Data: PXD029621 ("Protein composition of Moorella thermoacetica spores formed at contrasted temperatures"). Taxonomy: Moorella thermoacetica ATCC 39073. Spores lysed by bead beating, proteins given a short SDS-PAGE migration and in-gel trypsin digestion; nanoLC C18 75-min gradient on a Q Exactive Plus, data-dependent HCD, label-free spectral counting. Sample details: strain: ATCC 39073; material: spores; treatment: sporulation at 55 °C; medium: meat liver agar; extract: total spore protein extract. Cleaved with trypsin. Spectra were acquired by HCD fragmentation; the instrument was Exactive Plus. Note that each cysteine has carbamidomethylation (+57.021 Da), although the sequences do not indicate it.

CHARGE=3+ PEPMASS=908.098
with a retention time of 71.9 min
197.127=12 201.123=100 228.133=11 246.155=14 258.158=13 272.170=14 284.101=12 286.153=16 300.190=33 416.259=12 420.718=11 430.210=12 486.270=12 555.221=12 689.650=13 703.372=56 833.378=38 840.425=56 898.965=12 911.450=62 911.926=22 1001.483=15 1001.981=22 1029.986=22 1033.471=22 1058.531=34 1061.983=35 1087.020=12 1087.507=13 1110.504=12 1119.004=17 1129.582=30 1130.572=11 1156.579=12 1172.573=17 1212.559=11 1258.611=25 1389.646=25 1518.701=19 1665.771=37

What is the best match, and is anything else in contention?
#1 TVVWNGPM[Oxidation]GVFEMEAFAHGTEAVAR: 99%

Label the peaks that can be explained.
201.123 → b2
703.372 → y7
840.425 → y8
833.378 → y15++
1665.771 → y15
1061.983 → y20++
1058.531 → y10
300.190 → b3
1129.582 → y11
1258.611 → y12
1389.646 → y13
1029.986 → y20-CH4SO++
1033.471 → y19++
1518.701 → y14
1119.004 → y21++
286.153 → internal VW
246.155 → y2
258.158 → internal VW-CO
486.270 → b4
416.259 → y4
1110.504 → y21-NH3++
420.718 → y8++